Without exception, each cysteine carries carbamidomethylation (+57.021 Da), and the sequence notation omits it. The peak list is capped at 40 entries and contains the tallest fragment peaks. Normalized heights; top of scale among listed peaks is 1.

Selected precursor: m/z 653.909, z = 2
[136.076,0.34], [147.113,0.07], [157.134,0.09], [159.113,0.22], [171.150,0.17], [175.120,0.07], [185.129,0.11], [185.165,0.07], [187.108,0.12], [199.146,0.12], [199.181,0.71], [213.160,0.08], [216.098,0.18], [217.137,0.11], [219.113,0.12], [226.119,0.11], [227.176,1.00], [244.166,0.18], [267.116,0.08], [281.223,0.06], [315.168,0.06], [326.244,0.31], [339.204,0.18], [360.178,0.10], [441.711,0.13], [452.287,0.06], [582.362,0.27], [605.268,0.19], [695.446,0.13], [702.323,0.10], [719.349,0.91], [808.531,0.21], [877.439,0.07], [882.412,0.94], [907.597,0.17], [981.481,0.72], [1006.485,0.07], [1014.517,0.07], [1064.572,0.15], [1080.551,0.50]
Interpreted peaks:
ion	m/z
y1	147.113
y2	244.166
y5	582.362
y6	695.446
y7	808.531
y8	907.597
b2	185.129
a2	157.134
Candidate: LASQVILPQIPK (fairly confident, 90%)
Modified residues: none
Chemical formula: C61H107N15O16
Backbone bonds with an ion: 7 of 11
Neutral mass: 1305.803 Da
Termini: one end was not made by the enzyme
Stretches of unproven order: L1-A2, S3-Q4, P8-I10

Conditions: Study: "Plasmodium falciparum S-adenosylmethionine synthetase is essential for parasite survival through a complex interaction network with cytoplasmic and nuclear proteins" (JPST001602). The proteins had been digested by trypsin. Dissociation method: HCD.